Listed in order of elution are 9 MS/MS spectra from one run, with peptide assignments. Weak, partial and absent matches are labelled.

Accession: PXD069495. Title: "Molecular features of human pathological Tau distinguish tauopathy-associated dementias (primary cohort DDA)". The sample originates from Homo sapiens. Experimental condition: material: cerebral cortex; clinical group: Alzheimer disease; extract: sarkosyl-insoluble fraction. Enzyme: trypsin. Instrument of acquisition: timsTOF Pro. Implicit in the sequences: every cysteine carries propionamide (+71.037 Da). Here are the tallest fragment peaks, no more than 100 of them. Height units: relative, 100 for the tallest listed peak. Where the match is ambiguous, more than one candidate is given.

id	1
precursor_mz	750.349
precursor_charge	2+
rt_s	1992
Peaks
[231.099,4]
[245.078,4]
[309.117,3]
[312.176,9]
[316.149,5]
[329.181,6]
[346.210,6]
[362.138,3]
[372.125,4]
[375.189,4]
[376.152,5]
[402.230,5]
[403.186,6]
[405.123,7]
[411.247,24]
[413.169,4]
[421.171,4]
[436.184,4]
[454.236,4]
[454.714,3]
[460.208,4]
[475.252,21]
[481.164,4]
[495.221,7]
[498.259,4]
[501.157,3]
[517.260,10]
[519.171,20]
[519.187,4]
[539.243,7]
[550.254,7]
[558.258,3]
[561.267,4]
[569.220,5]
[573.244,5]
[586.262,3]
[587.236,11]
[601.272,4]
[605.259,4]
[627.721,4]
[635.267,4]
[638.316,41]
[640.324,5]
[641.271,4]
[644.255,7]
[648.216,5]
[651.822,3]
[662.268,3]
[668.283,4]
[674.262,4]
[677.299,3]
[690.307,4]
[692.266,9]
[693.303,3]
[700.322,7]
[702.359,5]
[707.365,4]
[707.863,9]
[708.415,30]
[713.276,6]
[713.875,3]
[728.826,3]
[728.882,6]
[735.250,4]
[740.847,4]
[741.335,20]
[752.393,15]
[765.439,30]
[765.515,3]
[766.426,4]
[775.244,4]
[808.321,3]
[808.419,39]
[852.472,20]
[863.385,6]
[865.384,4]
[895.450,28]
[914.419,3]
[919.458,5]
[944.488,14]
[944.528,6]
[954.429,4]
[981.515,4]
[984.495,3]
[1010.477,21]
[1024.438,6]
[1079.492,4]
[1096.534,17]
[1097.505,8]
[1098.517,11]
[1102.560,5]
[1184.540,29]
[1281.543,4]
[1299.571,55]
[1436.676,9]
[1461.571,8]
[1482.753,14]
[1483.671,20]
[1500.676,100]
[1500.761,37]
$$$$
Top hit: SIDSSDSGIYEQAK
Confidence: 99%
Lower-ranked matches: none close
Calculated mass: 1498.6787 Da
Bond coverage: 9 of 13
From protein: T-box brain protein 1 (TBR1, Q16650)
Measured neutral mass: 1498.683 Da
Labelled peaks: {"y3": 346.21, "y4": 475.25, "y5": 638.32, "y7": 808.42, "y8": 895.45, "y9": 1010.48, "y10": 1097.51, "y11": 1184.54, "y12": 1299.57, "b3": 316.15, "b4": 403.19, "b7": 692.27, "y3-NH3": 329.18, "y10-H2O": 1079.49, "y12-H2O": 1281.54, "y12-H2O 2+": 641.27, "b6-H2O": 587.24, "b7-H2O": 674.26, "a4": 375.19, "precursor-H2O 2+": 741.34, "int. DSSD": 405.12, "int. YEQ": 421.17}

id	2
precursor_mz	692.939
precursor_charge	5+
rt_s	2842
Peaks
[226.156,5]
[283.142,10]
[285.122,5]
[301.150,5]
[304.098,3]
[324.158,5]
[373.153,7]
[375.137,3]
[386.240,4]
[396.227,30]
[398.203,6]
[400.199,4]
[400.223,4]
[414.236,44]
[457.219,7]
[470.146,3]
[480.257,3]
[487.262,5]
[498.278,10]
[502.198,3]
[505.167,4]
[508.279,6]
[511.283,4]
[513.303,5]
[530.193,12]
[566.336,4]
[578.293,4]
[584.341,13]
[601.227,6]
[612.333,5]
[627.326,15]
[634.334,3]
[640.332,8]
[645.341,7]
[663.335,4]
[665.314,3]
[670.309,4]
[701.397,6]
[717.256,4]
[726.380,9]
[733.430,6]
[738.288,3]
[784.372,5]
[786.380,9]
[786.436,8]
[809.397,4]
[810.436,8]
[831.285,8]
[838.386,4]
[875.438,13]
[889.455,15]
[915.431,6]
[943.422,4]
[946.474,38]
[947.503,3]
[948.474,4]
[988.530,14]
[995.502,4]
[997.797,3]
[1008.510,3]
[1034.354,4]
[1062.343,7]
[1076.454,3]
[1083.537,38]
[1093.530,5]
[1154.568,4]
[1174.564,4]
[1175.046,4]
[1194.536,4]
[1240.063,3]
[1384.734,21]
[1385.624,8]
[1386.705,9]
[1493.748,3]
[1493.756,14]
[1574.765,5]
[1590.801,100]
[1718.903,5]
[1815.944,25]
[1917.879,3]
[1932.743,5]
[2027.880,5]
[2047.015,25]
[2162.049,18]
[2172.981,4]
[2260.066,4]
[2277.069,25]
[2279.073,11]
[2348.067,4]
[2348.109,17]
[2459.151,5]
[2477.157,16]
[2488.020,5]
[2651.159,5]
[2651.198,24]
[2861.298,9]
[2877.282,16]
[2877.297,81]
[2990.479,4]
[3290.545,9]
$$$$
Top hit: AVGDKLPECEADDGCPKPPEIAHGYVEHSVR
Confidence: 99%
Lower-ranked matches: none close
Calculated mass: 3459.6187 Da
Bond coverage: 20 of 30
From protein: Haptoglobin (HP, P00738)
Measured neutral mass: 3459.659 Da
Labelled peaks: {"y4": 498.28, "y5": 627.33, "y7": 889.46, "y8": 946.47, "y9": 1083.54, "y10": 1154.57, "y11 2+": 634.33, "y13": 1493.75, "y14": 1590.80, "y15": 1718.90, "y16": 1815.94, "y17 2+": 995.50, "y18": 2047.02, "y19": 2162.05, "y20": 2277.07, "y21": 2348.11, "y21 2+": 1174.56, "y22": 2477.16, "y23": 2651.20, "y25": 2877.30, "y29": 3290.55, "b6": 584.34, "b8": 810.44, "y20-NH3": 2260.07, "y22-H2O": 2459.15, "b6-H2O": 566.34, "int. PK": 226.16, "int. GDK": 301.15, "int. EC": 304.10, "int. PPE": 324.16, "int. CPK": 400.20, "int. GDKL": 414.24, "int. HGYV": 457.22, "int. PPEIA": 508.28, "int. PECE": 530.19, "int. PECEA": 601.23}

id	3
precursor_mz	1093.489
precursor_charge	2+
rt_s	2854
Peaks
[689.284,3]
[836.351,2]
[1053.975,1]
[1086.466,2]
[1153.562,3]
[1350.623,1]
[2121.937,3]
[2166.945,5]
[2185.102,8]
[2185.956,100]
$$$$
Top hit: FPAEDEFPDLSAHNNHM[Oxidation]AK
Confidence: 60%
Lower-ranked matches: none close
Measured neutral mass: 2184.963 Da
Labelled peaks: {"y12": 1350.62, "b6": 689.28, "b7": 836.35, "precursor": 2185.96}

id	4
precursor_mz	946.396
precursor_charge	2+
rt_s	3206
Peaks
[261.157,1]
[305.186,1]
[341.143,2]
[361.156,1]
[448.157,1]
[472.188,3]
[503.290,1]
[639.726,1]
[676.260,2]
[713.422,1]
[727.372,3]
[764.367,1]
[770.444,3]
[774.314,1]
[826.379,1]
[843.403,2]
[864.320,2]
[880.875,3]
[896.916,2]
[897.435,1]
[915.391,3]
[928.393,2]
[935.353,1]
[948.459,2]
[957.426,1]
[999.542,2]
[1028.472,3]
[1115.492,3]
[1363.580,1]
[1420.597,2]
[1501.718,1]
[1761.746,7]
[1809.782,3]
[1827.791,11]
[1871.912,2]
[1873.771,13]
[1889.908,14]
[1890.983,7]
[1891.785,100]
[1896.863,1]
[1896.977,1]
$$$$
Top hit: unassigned
Measured neutral mass: 1890.777 Da

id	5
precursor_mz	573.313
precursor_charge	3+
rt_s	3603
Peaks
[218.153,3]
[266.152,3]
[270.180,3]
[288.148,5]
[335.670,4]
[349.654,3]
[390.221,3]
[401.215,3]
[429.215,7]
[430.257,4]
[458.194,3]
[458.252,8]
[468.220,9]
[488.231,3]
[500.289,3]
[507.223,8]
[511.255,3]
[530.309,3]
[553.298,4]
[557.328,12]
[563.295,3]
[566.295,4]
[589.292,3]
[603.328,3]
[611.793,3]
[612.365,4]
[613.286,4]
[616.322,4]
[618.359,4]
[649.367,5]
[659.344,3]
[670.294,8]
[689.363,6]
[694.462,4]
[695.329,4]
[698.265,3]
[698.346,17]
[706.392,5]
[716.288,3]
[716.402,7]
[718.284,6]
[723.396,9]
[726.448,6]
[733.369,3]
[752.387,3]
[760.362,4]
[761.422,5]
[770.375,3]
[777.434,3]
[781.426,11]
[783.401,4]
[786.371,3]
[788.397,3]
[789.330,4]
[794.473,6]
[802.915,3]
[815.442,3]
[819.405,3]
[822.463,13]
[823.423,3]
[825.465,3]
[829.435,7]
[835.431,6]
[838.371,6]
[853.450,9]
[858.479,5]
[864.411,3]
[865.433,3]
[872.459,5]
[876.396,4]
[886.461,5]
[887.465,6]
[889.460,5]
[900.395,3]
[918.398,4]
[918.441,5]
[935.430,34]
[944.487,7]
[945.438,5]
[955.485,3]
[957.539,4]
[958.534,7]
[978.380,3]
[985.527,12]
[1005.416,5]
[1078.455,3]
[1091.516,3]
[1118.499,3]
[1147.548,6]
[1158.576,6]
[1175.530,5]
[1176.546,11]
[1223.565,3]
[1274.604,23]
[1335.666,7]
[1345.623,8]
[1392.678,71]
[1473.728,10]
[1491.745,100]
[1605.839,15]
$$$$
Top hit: LIVGLMRPPAYCDAK
Confidence: 99%
Lower-ranked matches: none close
Calculated mass: 1716.9055 Da
Bond coverage: 11 of 14
From protein: Annexin A6 (ANXA6, P08133)
Measured neutral mass: 1716.917 Da
Labelled peaks: {"y2": 218.15, "y4": 507.22, "y5": 670.29, "y7": 838.37, "y8": 935.43, "y8 2+": 468.22, "y9": 1091.52, "y10 2+": 611.79, "y11": 1335.67, "y12": 1392.68, "y13": 1491.75, "y14 2+": 802.92, "y8-NH3": 918.40, "y13-H2O": 1473.73, "int. PPA": 266.15, "int. IVG": 270.18, "int. PPAY": 429.22, "int. GLMR": 458.25, "int. PPAYCD": 718.28}

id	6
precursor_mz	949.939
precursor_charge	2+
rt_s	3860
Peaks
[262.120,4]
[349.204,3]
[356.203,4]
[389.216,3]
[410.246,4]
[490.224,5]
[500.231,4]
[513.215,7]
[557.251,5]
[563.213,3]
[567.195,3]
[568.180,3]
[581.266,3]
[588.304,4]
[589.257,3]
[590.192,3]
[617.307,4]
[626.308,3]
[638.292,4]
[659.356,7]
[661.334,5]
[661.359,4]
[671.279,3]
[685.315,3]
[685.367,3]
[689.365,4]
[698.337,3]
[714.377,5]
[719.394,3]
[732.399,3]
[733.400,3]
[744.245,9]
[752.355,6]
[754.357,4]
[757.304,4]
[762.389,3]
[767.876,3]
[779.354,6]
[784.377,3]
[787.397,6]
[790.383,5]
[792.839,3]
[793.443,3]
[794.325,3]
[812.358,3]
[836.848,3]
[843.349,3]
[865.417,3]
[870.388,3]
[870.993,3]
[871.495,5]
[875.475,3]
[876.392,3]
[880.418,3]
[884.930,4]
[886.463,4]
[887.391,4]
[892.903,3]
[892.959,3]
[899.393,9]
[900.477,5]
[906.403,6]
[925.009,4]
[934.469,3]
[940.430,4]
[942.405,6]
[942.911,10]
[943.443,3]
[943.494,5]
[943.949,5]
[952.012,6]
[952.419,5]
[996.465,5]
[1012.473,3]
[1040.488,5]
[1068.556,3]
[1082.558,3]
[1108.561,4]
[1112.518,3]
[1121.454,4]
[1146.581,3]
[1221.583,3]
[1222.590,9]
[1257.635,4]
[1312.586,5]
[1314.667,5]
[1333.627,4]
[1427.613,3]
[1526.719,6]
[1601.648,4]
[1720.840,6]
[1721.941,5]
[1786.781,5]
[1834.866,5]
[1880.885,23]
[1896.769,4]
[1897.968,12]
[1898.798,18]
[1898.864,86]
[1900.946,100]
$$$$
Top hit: LLACDGNEIDTM[Oxidation]FVDR
Confidence: 90%
Lower-ranked matches: none close
Calculated mass: 1897.8550 Da
Bond coverage: 8 of 15
From protein: Phosphatidylserine lipase ABHD16A (ABHD16A, O95870)
Measured neutral mass: 1897.863 Da
Labelled peaks: {"y3": 389.22, "y6": 784.38, "y7": 899.39, "y8": 1012.47, "y11": 1312.59, "y12": 1427.61, "y13": 1601.65, "y14 2+": 836.85, "b8": 887.39, "b6-H2O": 626.31, "precursor": 1898.86}

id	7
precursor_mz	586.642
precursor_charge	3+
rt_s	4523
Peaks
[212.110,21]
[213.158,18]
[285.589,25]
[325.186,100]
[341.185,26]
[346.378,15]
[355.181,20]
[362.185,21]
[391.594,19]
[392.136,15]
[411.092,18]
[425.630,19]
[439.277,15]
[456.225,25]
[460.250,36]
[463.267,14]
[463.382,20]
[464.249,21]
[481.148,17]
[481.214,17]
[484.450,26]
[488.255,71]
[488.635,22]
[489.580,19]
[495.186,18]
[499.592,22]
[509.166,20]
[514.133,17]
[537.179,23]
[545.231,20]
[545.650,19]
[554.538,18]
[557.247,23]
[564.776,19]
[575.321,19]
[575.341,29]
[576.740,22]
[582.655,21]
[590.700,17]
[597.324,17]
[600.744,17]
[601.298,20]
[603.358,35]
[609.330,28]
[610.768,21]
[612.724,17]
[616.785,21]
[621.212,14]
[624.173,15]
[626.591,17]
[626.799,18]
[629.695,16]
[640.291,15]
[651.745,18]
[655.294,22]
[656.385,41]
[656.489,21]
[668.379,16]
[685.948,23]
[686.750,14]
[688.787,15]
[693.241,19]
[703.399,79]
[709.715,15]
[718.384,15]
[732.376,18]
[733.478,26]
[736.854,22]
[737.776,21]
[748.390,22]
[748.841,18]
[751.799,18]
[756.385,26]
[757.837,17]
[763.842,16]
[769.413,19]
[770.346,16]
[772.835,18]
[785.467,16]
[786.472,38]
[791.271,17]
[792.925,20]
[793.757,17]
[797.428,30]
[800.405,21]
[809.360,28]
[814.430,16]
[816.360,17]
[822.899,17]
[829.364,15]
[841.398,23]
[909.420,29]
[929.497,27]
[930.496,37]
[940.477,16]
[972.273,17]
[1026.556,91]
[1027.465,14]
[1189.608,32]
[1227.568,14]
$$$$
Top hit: LMPNLYPPETIADGVK
Confidence: 90%
Lower-ranked matches: none close
Calculated mass: 1756.9070 Da
Bond coverage: 5 of 15
From protein: Serine racemase (SRR, Q9GZT4)
Measured neutral mass: 1756.904 Da
Labelled peaks: {"y7": 703.40, "y9": 929.50, "y10": 1026.56, "y11": 1189.61, "b4": 456.23, "b6": 732.38, "y8-H2O": 814.43, "y14-H2O 2+": 748.39}

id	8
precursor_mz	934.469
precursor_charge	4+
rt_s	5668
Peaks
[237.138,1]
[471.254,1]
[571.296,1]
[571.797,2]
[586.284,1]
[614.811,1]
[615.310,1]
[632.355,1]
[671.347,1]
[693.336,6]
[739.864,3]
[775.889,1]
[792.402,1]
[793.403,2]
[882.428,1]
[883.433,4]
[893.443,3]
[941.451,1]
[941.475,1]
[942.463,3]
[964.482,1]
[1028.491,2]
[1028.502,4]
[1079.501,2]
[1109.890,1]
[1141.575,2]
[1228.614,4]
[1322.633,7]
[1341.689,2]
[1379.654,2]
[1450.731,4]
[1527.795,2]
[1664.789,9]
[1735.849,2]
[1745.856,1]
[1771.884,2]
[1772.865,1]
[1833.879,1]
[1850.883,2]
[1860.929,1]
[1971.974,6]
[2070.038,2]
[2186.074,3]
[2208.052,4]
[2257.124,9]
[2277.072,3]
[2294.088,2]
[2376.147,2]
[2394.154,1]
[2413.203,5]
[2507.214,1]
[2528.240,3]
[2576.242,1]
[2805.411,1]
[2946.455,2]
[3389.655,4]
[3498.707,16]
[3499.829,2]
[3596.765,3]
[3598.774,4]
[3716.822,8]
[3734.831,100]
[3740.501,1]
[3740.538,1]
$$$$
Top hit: HVGDLGNVTADKDGVADVSIEDSVISLSGDHCIIGR
Confidence: 99%
Lower-ranked matches: none close
Calculated mass: 3733.8217 Da
Bond coverage: 22 of 35
From protein: Superoxide dismutase [Cu-Zn] (SOD1, P00441)
Measured neutral mass: 3733.847 Da
Labelled peaks: {"y5": 632.36, "y8": 941.45, "y9": 1028.49, "y10": 1141.58, "y10 2+": 571.30, "y11": 1228.61, "y11 2+": 614.81, "y12": 1341.69, "y12 2+": 671.35, "y14": 1527.80, "y16": 1771.88, "y18": 1971.97, "y20": 2186.07, "y21": 2257.12, "y23": 2413.20, "y24": 2528.24, "y34": 3498.71, "b2": 237.14, "b7": 693.34, "b8": 792.40, "b9": 893.44, "b10": 964.48, "b11": 1079.50, "b13": 1322.63, "b14": 1379.65, "b15 2+": 739.86, "b17": 1664.79, "b18 2+": 882.43, "b19": 1850.88, "b22": 2208.05, "b24": 2394.15, "b25": 2507.21, "b18-H2O": 1745.86, "b19-NH3": 1833.88, "b23-H2O": 2277.07, "b24-H2O": 2376.15, "b26-H2O": 2576.24, "precursor": 3734.83, "y10 2+ isotope": 571.80, "y11 2+ isotope": 615.31}

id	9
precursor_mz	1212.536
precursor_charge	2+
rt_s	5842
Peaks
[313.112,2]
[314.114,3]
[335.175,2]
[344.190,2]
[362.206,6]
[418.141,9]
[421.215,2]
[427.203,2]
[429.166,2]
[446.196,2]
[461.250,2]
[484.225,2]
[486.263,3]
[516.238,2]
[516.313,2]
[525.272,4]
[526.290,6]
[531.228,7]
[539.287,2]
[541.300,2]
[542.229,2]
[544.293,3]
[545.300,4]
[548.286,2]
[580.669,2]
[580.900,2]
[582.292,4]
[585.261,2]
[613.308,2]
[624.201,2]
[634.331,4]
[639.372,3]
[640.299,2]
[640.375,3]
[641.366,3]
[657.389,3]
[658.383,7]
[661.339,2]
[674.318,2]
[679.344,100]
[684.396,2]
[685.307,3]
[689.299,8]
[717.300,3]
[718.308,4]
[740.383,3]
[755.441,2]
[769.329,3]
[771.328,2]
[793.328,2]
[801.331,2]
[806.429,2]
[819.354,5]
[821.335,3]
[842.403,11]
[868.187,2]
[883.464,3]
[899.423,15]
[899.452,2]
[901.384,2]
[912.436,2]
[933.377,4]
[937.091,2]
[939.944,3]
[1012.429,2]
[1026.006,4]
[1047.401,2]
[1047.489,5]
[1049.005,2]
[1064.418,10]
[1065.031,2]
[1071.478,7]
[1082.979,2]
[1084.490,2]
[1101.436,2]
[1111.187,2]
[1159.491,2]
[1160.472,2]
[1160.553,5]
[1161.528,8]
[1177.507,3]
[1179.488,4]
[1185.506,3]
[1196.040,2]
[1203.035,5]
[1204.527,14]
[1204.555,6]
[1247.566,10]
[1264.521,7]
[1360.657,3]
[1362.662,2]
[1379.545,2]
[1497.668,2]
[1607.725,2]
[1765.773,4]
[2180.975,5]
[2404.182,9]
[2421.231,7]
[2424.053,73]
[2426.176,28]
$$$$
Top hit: NECLWTDMLSNFGYPGYQSK
Confidence: 99%
Lower-ranked matches: none close
Calculated mass: 2423.0562 Da
Bond coverage: 14 of 19
From protein: Metalloproteinase inhibitor 3 (TIMP3, P35625)
Measured neutral mass: 2423.057 Da
Labelled peaks: {"y3": 362.21, "y4": 525.27, "y5": 582.29, "y6": 679.34, "y7": 842.40, "y8": 899.42, "y10": 1160.55, "y11": 1247.57, "y12": 1360.66, "y18": 2180.98, "b3": 418.14, "b4": 531.23, "b5": 717.30, "b7": 933.38, "b8": 1064.42, "b9": 1177.51, "b10": 1264.52, "y3-H2O": 344.19, "y6-H2O": 661.34, "b6-NH3": 801.33, "b8-NH3": 1047.40, "b9-H2O": 1159.49, "b9-NH3": 1160.47}